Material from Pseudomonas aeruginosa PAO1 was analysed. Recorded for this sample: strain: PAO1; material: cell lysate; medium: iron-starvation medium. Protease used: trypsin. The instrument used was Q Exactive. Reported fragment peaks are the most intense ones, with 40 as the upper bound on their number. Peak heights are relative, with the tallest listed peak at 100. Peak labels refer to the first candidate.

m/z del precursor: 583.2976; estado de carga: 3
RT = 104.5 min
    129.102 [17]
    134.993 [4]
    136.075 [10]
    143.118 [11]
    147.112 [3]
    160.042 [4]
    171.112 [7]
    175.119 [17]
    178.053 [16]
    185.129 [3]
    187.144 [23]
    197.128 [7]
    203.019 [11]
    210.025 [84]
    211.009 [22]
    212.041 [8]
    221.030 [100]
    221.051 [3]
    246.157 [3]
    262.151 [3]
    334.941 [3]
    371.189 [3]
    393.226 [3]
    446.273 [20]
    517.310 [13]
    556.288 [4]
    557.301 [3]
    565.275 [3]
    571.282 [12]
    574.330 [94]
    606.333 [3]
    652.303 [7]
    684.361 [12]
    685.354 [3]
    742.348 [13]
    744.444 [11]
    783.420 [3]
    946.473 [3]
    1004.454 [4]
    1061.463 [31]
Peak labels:
ion	m/z
y1+ +R	175.12
y2+ +A	246.16
y4+ +SI	446.27
y5+ +A	517.31
y6+ +G	574.33
y8+ +GI	744.44
b2+ +LA	185.13
b4+ +AH	393.23
b5+ +Y	556.29
b7+ +AD	742.35
b9+ +FD	1004.45
b10+ +G	1061.46
y6-NH3+	557.30
immonium Y	136.08
What it could be: {"LAAHYADFDGIGASIAR": 0.99}
Molecular formula: C78H118N22O24
Precursor mass error: +1.2 ppm
Explained intensity: 38%
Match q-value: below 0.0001
Protein's organism: Pseudomonas aeruginosa
Measured neutral mass: 1746.871 Da
Order taken from the database: L1-A2, A3-H4, A6-D7, F8-D9, S14-I15